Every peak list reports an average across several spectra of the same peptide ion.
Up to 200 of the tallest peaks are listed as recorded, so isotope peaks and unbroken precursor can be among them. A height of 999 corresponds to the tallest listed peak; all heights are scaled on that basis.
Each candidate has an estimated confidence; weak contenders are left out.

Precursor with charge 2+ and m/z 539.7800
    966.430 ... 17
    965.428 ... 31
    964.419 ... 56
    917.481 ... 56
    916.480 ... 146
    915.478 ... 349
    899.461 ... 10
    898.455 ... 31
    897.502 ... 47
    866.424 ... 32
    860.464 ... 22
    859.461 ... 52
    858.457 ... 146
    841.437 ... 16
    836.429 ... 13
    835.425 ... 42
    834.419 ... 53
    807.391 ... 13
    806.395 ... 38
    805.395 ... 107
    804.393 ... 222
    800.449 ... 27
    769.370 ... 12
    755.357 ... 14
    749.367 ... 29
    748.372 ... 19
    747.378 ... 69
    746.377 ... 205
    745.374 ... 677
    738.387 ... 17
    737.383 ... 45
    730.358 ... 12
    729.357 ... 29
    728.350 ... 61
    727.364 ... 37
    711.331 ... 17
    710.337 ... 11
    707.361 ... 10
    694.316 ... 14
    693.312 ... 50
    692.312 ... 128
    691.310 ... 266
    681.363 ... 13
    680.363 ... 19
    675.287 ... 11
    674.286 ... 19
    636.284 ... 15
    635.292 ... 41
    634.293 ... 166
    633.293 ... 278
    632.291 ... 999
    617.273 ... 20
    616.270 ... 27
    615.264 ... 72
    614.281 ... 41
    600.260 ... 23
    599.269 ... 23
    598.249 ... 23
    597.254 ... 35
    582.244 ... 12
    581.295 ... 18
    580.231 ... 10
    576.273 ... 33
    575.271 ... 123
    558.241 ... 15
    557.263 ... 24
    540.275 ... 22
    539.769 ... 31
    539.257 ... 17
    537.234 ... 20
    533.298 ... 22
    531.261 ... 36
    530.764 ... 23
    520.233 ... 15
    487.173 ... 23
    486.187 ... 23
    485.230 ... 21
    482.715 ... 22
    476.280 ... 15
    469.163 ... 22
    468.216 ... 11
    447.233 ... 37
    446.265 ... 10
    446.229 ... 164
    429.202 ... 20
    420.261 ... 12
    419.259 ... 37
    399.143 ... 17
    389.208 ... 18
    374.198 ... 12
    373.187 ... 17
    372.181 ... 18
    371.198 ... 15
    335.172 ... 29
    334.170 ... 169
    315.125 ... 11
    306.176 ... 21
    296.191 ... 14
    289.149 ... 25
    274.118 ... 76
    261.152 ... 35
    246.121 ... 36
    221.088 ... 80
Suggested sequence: YGLLGEGQNK [0.99]
Modified residues: none; Molecular formula: C47H75N13O16; Order not shown by the fragments: N9-K10
Fragment matches: b2 = 221.088, y2 = 261.152, a3 = 306.176, int(EGQ) = 315.125, b3 = 334.170, b3 M+1 = 335.172, y3-H2O = 371.198, y3-NH3 = 372.181, y3 = 389.208, y4-NH3 = 429.202, y4 = 446.229, y4 M+1 = 447.233, prec-H2O²⁺ = 530.764, prec-NH3²⁺ = 531.261, prec²⁺ = 539.769, prec²⁺ M+1 = 540.275, y5-H2O = 557.263, y5-NH3 = 558.241, y5 = 575.271, y5 M+1 = 576.273, y6-H2O = 614.281, y6-NH3 = 615.264, y6-NH3 M+1 = 616.270, y6-NH3 M+2 = 617.273, y6 = 632.291, y6 M+1 = 633.293, y6 M+2 = 634.293, y6 M+3 = 635.292, y7-H2O = 727.364, y7-NH3 = 728.350, y7-NH3 M+1 = 729.357, y7-NH3 M+2 = 730.358, y7 = 745.374, y7 M+1 = 746.377, y7 M+2 = 747.378, y7 M+3 = 748.372, y8-NH3 = 841.437, y8 = 858.457, y8 M+1 = 859.461, y8 M+2 = 860.464, y9-NH3 = 898.455, y9-NH3 M+1 = 899.461, y9 = 915.478, y9 M+1 = 916.480, y9 M+2 = 917.481

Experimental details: The sample was taken from Zea mays. Fragmentation technique: CID.